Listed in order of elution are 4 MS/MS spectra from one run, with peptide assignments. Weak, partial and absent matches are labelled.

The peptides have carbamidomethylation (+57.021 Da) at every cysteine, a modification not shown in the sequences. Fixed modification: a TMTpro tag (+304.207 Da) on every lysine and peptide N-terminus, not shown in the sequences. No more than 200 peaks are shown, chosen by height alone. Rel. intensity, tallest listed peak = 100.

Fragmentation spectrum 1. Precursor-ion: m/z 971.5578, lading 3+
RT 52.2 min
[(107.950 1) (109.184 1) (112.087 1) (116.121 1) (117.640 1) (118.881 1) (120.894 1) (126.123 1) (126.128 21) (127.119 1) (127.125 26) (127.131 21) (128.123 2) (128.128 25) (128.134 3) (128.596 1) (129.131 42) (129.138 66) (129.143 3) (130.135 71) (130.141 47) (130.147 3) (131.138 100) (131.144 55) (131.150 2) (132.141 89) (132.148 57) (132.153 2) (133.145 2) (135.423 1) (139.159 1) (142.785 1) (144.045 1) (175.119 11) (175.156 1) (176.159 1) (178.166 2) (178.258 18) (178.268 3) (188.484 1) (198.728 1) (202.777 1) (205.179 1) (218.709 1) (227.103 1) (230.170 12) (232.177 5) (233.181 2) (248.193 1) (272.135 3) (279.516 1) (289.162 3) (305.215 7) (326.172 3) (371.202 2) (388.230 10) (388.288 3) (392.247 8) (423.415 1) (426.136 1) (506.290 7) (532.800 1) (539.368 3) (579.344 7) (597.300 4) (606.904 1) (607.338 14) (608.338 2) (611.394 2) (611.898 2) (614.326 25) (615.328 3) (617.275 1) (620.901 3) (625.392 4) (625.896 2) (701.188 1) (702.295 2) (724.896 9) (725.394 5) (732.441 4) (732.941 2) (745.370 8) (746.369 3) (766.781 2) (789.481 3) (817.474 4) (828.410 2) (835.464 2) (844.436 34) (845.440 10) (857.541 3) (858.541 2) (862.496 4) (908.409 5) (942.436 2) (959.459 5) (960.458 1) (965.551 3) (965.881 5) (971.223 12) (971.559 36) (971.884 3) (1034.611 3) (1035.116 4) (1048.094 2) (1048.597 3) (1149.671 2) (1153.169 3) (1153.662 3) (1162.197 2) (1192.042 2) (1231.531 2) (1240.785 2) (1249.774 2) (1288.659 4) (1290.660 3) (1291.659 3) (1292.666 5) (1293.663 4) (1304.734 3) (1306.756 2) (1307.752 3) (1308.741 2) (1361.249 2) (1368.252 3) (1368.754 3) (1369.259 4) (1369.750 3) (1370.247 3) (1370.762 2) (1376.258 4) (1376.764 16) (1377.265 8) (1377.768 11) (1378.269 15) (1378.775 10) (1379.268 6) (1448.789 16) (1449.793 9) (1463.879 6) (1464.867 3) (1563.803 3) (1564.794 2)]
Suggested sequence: SNTPIKVDGKDVMPEVNR at M+1
Posterior probability: 99%
Modified residues: only the fixed ones | Molecular formula: C108[13C]21H218N28[15N]6O38S | Share of listed intensity explained: 81% | Cleavages seen: 14 of 17 | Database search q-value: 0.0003 | Neutral mass: 2911.652 Da (M+1 peak)
Marked peaks:
- y1+, 175.119
- y2+, 289.162
- y3+, 388.230
- y5+, 614.326
- y6+, 745.370
- y7+, 844.436
- y8+, 959.459
- y10+, 1448.789
- y10++, 724.896
- y11+, 1563.803
- y13++, 1048.094
- y15++, 1153.169
- b1+, 392.247
- b2+, 506.290
- b3+, 607.338
- b5+, 817.474
- b6+, 1249.774
- b6++, 625.392
- b8+, 1463.879
- b8++, 732.441
- b11++, 1034.611
- b13++, 1149.671
- y2-NH3+, 272.135
- y3-NH3+, 371.202
- y5-NH3+, 597.300
- y8-NH3+, 942.436
- a3+, 579.344
- a5+, 789.481
- parent-NH3+++, 965.551
- parent+++, 971.223
- int(PE), 227.103
- int(PEV), 326.172
- int(PIKVD), 857.541
- Imm-R-NH3, 112.087
- intact tag, 305.215
- reporter, 126.123
- reporter, 126.128
- reporter, 127.119
- reporter, 127.125
- reporter, 127.131
- reporter, 128.123
- reporter, 128.128
- reporter, 128.134
- reporter, 129.131
- reporter, 129.138
- reporter, 129.143
- reporter, 130.135
- reporter, 130.141
- reporter, 130.147
- reporter, 131.138
- reporter, 131.144
- reporter, 131.150
- reporter, 132.141
- reporter, 132.148
- reporter, 132.153
- reporter, 133.145
- b3+ iso1, 608.338
- y5+ iso1, 615.328
- b6++ iso1, 625.896
- y10++ iso1, 725.394
- b8++ iso1, 732.941
- y6+ iso1, 746.369
- y7+ iso1, 845.440
- int(PIKVD) iso1, 858.541
- y8+ iso1, 960.458
- parent-NH3+++ iso1, 965.881
- parent+++ iso1, 971.559
- b11++ iso1, 1035.116
- y13++ iso1, 1048.597
- y15++ iso1, 1153.662
- y10+ iso1, 1449.793
- y11+ iso1, 1564.794

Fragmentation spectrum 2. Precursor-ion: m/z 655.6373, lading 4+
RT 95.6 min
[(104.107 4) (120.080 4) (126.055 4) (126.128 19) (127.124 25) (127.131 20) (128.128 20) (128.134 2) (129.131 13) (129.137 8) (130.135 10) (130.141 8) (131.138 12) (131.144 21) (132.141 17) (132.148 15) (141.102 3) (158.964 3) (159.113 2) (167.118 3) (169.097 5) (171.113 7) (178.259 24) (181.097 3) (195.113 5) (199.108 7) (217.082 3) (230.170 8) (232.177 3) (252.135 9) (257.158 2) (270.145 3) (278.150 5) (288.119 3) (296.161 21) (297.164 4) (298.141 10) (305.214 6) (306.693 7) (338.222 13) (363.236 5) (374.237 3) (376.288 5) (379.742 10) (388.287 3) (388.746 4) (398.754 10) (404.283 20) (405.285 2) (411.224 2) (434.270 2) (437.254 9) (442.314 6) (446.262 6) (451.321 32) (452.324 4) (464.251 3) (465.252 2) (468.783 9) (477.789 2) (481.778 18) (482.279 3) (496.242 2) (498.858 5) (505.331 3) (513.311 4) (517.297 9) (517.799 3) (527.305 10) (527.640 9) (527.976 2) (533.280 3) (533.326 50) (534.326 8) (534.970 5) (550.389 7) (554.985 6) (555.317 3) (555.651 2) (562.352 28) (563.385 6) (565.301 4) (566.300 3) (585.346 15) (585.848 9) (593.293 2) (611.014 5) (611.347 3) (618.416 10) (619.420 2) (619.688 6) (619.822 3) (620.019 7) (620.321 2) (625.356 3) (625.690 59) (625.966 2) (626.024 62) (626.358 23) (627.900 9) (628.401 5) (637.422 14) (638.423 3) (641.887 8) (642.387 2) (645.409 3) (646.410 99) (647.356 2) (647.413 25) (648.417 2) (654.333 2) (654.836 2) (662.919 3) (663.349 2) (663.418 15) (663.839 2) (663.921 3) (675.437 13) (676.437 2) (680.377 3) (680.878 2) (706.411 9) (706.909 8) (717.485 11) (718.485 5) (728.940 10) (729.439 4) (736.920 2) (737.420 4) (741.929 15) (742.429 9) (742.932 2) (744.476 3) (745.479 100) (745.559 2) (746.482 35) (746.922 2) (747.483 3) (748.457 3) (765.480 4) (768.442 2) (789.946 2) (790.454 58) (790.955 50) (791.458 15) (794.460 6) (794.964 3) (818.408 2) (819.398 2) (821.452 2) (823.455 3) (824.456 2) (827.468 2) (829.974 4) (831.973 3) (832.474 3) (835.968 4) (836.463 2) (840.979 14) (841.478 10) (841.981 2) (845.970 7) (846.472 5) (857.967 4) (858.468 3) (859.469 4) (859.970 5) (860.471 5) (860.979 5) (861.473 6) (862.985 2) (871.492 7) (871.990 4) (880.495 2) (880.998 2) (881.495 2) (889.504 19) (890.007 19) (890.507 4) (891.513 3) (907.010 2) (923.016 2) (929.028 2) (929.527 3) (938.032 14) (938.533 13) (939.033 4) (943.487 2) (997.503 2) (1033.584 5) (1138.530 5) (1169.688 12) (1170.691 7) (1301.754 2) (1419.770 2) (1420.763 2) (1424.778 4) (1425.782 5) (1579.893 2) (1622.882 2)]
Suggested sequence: unidentified
Neutral mass: 2618.520 Da

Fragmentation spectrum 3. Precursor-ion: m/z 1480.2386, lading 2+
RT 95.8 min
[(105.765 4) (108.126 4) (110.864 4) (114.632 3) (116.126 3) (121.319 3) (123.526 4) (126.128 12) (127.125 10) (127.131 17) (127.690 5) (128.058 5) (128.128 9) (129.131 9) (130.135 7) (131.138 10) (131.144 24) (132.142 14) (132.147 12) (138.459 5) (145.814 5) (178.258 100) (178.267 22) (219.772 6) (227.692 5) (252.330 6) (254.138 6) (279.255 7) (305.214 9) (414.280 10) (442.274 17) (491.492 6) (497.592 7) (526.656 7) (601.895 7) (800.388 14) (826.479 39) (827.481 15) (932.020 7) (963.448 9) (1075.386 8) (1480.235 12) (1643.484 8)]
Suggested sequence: HGGEDYVFSLLTGYCEPPTGVSLR at M+1
Posterior probability: 60%
Neutral mass: 2958.463 Da (M+1 peak)
Marked peaks:
- y8+, 826.479
- b1+, 442.274
- b5+, 800.388
- b6+, 963.448
- a1+, 414.280
- intact tag, 305.214
- reporter, 126.128
- reporter, 127.125
- reporter, 127.131
- reporter, 128.128
- reporter, 129.131
- reporter, 130.135
- reporter, 131.138
- reporter, 131.144
- reporter, 132.142
- reporter, 132.147
- y8+ iso1, 827.481

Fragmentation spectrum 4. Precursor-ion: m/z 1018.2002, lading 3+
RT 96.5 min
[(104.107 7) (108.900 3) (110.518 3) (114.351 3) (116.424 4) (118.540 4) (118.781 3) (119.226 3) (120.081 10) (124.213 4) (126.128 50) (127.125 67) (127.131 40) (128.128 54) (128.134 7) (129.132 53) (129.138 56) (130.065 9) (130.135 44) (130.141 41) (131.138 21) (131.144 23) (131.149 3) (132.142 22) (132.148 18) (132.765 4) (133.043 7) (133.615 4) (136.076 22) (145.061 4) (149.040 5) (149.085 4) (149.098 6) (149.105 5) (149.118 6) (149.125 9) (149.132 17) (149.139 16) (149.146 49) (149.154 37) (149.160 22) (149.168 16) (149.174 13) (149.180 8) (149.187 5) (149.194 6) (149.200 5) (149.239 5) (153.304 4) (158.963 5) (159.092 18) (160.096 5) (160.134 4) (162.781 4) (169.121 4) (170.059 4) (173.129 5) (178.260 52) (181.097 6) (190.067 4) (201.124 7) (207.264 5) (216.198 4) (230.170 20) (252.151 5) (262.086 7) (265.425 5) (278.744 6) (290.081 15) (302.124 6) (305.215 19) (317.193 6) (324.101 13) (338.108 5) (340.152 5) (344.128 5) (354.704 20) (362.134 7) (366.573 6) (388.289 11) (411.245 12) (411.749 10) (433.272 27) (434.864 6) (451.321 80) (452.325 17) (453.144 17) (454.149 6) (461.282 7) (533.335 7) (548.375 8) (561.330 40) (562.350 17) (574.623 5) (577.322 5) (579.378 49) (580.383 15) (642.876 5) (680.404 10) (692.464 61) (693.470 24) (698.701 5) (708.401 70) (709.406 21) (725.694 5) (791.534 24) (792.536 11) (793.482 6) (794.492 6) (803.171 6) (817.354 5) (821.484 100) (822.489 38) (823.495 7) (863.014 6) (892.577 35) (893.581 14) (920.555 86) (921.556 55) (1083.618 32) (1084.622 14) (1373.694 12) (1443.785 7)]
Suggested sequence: QQFLVYCEIDGSGN(deam)GWTVLQK at M+1
Posterior probability: 85%
Modified residues: deamidation on N14 | Molecular formula: C125[13C]14H213N29[15N]4O41S | Share of listed intensity explained: 71% | Cleavages seen: 11 of 20 | Protein: Fibrinogen gamma chain (Fgg, Q8VCM7) | Protein positions: 201-221 | Species: Mus musculus | Neutral mass: 3051.579 Da (M+1 peak)
Marked peaks:
- y1+, 451.321
- y2+, 579.378
- y3+, 692.464
- y4+, 791.534
- y5+, 892.577
- b1+, 433.272
- b2+, 561.330
- b3+, 708.401
- b4+, 821.484
- b5+, 920.555
- b6+, 1083.618
- y2-NH3+, 562.350
- a2+, 533.335
- a3+, 680.404
- int(GS), 145.061
- int(TV-CO), 173.129
- int(TV), 201.124
- int(CE-CO), 262.086
- int(CE), 290.081
- int(YC), 324.101
- int(YCE), 453.144
- Imm-F, 120.081
- Imm-C(cam), 133.043
- Imm-Y, 136.076
- Imm-W, 159.092
- intact tag, 305.215
- reporter, 126.128
- reporter, 127.125
- reporter, 127.131
- reporter, 128.128
- reporter, 128.134
- reporter, 129.132
- reporter, 129.138
- reporter, 130.135
- reporter, 130.141
- reporter, 131.138
- reporter, 131.144
- reporter, 131.149
- reporter, 132.142
- reporter, 132.148
- Imm-W iso1, 160.096
- y1+ iso1, 452.325
- int(YCE) iso1, 454.149
- y2+ iso1, 580.383
- y3+ iso1, 693.470
- b3+ iso1, 709.406
- y4+ iso1, 792.536
- b4+ iso1, 822.489
- b4+ iso2, 823.495
- y5+ iso1, 893.581
- b5+ iso1, 921.556
- b6+ iso1, 1084.622

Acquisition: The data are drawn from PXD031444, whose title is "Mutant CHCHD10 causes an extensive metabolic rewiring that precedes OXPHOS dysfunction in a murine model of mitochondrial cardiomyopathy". Sample origin: Mus musculus. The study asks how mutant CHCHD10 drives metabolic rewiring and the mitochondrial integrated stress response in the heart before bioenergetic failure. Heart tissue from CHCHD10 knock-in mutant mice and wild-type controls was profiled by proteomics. Sample conditions: material: heart. Enzyme used for proteolysis: trypsin. Which instrument and fragmentation? Orbitrap Fusion Lumos and HCD.